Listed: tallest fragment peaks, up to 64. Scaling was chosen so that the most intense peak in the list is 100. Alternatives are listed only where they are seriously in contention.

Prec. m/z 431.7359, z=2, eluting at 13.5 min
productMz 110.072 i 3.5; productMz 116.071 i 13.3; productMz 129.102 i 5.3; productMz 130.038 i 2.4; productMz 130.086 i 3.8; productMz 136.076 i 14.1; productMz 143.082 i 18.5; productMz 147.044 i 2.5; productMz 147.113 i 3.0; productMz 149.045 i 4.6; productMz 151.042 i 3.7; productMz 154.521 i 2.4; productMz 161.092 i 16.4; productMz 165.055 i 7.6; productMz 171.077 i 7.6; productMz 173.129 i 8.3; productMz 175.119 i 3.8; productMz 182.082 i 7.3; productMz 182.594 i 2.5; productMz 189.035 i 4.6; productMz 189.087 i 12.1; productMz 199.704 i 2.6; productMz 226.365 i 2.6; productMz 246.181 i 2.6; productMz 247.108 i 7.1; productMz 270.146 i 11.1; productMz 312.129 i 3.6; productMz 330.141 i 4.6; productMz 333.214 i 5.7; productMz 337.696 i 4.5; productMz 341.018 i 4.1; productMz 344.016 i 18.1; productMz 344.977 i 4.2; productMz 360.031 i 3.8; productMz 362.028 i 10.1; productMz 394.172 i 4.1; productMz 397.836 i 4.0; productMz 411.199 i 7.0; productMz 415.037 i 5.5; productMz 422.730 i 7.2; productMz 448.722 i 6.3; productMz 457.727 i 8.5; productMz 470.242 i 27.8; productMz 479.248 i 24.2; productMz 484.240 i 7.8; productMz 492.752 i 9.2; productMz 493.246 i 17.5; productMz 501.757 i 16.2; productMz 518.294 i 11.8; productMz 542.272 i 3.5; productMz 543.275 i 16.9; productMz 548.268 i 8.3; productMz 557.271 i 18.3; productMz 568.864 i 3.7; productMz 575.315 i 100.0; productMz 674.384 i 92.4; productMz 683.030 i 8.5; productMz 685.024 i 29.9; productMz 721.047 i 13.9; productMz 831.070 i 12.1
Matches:
- STVGGQSVK, high, 99%
PTMs: none
Elemental formula: C35H63N11O14
Precursor mass error: +1.9 ppm
Share of listed intensity explained: 41%
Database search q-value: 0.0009
Protein's organism: Homo sapiens
Neutral mass: 861.457 Da
Peak labels:
  147.113 y1 +K
  246.181 y2 +V
  333.214 y3 +S
  518.294 y5 +GQ
  575.315 y6 +G
  674.384 y7 +V
  337.696 y7++
  189.087 b2 +ST
  129.102 y1-H2O
  130.086 y1-NH3
  171.077 b2-H2O
  270.146 b3-H2O
  161.092 a2
  422.730 parent-H2O++
  330.141 internal GGQS

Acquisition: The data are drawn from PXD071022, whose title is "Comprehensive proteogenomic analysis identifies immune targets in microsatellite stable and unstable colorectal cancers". The sample originates from Homo sapiens. Experimental condition: material: primary tumor tissue (colon); clinical group: colorectal adenocarcinoma; extract: HLA class I peptides (W6/32 immunoprecipitation). The peptides were measured without protease digestion. Spectra from Orbitrap Ascend.